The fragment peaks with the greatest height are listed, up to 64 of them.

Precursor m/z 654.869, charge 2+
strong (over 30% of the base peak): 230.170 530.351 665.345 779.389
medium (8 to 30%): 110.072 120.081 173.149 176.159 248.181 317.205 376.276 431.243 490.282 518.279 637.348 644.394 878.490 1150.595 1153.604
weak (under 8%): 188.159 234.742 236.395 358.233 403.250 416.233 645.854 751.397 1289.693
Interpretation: [TMT6plex]-SNSFNPGK[TMT6plex]
Confidence: very strong, 99%
Mods: a TMT 6/10/11-plex tag on the N-terminus and a TMT 6/10/11-plex tag on K8 | Molecular formula: C52[13C]8H95N13[15N]2O17 | Backbone bonds with an ion: 6 of 7 | Protein match: Protein-tyrosine kinase 2-beta (PTK2B, Q14289) | Location: 47-54 | Protein's organism: Homo sapiens | Measured neutral mass: 1307.723 Da | Termini: one end was not made by the enzyme
Labelled peaks: 120.081 imm F, 230.170 cleaved tag, 317.205 b1, 376.276 y1, 403.250 a2, 431.243 b2, 490.282 a3, 518.279 b3, 530.351 y3, 637.348 a4, 644.394 y4, 665.345 b4, 751.397 a5, 779.389 b5, 878.490 y6

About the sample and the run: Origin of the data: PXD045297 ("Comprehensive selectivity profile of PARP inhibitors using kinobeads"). The material is from Homo sapiens. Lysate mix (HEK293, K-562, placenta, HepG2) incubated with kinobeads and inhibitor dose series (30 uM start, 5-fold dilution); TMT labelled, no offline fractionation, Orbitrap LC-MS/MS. Recorded for this sample: material: lysate mix of HEK293, K-562, HepG2 cells and placenta; method: kinobeads pull-down, TMT labelled. Digestion of the proteins employed trypsin.